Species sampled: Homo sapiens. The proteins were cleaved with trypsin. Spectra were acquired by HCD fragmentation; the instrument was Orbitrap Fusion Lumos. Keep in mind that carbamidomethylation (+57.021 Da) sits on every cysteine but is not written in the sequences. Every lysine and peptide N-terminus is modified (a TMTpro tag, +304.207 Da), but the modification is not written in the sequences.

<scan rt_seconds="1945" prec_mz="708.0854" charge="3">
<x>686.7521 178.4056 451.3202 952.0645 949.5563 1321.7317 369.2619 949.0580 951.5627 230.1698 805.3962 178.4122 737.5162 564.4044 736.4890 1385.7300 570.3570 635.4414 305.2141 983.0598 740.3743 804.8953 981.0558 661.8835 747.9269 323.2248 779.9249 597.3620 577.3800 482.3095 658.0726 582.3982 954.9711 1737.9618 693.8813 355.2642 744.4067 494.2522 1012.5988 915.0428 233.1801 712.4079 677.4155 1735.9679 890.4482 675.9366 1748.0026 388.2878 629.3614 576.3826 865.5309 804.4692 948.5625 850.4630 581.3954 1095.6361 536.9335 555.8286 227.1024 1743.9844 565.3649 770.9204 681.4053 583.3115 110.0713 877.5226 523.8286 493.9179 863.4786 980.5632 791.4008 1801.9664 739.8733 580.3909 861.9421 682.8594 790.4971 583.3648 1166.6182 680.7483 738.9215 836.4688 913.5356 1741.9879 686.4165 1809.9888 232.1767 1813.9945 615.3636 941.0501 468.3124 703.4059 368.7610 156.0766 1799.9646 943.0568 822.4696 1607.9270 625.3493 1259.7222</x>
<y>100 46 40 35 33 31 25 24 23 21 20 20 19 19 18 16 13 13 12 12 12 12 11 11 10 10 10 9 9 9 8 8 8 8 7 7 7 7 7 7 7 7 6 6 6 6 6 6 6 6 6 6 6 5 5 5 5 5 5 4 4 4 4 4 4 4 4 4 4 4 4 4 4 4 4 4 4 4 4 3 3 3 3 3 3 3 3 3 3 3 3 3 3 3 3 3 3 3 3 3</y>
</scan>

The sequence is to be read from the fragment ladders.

In neutral form, the 3+ precursor at m/z 708.0854 has a mass of 2121.234 Da.

Here is the y series, read from the C-terminus and starting from water plus a proton (19.018):
y1 451.3202: +432.3024 = K(+304.21)
y2 564.4044: +113.0842 = L/I
y3 635.4414: +71.0370 = A
y4 736.4890: +101.0476 = T
y5 865.5309: +129.0419 = E
y6 1012.5988: +147.0679 = F
y 1385.7300: +373.1312 = a gap, left open
From the final y ion to the whole peptide (MH+): 736.51 = K(+304.21) with the terminal +304.21

These steps get as far as K<gap 373.1312>FETALK, leaving the gaps open. Leu and Ile weigh the same, so both are written L.

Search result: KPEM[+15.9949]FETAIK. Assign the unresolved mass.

PEM[+15.9949] accounts for the 373.1312 gap (calc. 373.131).
Calculated mass 2121.233 Da; observed 2121.234 Da.

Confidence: confident, 99%
Fragment matches: tag ion (305.2141) | b1++ (369.2619) | y1 (451.3202) | b3++ (482.3095) | b4++ (555.8286) | y2 (564.4044) | b5++ (629.3614) | y3 (635.4414) | precursor-CH4SO+++ (686.7521) | b6++ (693.8813) | y4 (736.4890) | b1 (737.5162) | b7++ (744.4067) | b8-H2O++ (770.9204) | b8++ (779.9249) | b9++ (836.4688) | y5 (865.5309) | y6 (1012.5988) | y7-CH4SO (1095.6361) | y9-CH4SO (1321.7317) | y9 (1385.7300) | b9-CH4SO (1607.9270)